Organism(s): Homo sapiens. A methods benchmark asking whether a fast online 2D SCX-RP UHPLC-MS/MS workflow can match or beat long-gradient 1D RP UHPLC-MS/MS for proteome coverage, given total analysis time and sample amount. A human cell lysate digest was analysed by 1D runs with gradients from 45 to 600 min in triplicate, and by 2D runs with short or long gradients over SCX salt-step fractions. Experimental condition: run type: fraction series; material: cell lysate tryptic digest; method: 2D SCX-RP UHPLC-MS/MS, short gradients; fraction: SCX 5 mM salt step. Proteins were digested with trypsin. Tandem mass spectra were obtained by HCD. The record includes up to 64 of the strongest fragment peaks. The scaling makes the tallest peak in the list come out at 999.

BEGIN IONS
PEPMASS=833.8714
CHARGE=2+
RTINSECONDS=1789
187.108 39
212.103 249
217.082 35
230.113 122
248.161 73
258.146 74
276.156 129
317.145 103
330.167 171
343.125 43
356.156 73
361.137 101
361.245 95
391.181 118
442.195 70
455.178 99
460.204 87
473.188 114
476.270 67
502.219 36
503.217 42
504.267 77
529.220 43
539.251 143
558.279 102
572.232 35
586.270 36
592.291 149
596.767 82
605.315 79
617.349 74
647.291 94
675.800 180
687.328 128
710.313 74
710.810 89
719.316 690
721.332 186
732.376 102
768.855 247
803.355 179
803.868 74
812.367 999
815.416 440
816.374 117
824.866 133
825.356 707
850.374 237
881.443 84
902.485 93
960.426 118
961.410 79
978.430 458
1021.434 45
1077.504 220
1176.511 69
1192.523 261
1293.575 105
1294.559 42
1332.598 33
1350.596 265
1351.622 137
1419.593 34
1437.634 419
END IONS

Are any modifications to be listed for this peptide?
Yes, as follows: carbamylation on the N-terminus and carbamidomethylation on C11.

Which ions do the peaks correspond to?
187.108: internal VS, 212.103: b2-H2O, 217.082: internal TD, 230.113: b2, 258.146: y2-H2O, 276.156: y2, 317.145: b3, 356.156: b4-H2O, 361.137: internal SGTD, 539.251: y8^2+, 572.232: b6-H2O, 592.291: y4, 596.767: y9^2+, 647.291: y10^2+, 675.800: y11^2+, 710.313: y12-H2O^2+, 710.810: y12-NH3^2+, 719.316: y12^2+, 721.332: y5, 768.855: y13^2+, 824.866: precursor-H2O^2+, 825.356: precursor-NH3^2+, 850.374: y6, 960.426: y7-H2O, 961.410: y7-NH3, 978.430: y7, 1077.504: y8, 1192.523: y9, 1293.575: y10, 1332.598: y11-H2O, 1350.596: y11, 1437.634: y12

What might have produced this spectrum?
(+43.01)-SVSGTDVQEEC(+57.02)REK
Certainty: 0.99
Alternative assignments: none

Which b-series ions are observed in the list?
b2 and b3.

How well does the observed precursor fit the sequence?
Calc. m/z 833.8705, error +1.1 ppm.

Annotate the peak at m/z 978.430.
The peak at m/z 978.430 comes from y7, that is, the last 7 residues (QEECREK), charge 1+.

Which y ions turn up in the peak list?
y2, y4, y5, y6, y7, y8, y9, y10, y11, y12 and y13.